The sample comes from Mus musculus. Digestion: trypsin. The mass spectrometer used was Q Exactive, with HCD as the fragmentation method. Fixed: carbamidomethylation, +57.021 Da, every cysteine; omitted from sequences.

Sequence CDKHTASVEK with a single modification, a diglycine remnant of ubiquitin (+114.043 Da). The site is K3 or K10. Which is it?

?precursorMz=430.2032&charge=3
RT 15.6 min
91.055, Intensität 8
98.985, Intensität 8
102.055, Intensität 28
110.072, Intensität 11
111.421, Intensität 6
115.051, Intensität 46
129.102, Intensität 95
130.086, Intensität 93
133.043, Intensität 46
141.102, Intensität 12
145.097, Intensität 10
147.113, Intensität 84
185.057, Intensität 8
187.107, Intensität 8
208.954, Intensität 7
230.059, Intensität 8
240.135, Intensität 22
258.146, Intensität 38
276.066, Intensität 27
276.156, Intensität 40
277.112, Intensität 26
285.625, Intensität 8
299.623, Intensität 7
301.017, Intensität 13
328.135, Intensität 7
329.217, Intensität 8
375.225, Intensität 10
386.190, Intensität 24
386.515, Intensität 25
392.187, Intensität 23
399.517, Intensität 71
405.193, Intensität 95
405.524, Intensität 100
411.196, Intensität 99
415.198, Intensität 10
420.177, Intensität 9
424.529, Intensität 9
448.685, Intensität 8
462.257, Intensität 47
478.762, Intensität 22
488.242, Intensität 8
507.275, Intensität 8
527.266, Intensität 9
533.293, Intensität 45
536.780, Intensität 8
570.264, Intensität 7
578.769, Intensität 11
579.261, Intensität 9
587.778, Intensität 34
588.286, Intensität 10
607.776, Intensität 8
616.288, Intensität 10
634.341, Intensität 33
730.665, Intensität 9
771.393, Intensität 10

Fits K3, not K10: y1 at 147.113, y4 at 462.257 and y5 at 533.293. The site turns out to be K3: CDK(gg)HTASVEK.

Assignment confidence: 0.99
Assignments: 102.055: imm. E; 110.072: imm. H; 129.102: y1-H2O; 130.086: y1-NH3; 133.043: a1; 147.113: y1; 258.146: y2-H2O; 276.066: b2; 276.156: y2; 328.135: b4++; 375.225: y3; 424.529: prec-NH3+++; 448.685: b7-H2O++; 462.257: y4; 507.275: y8++; 533.293: y5; 634.341: y6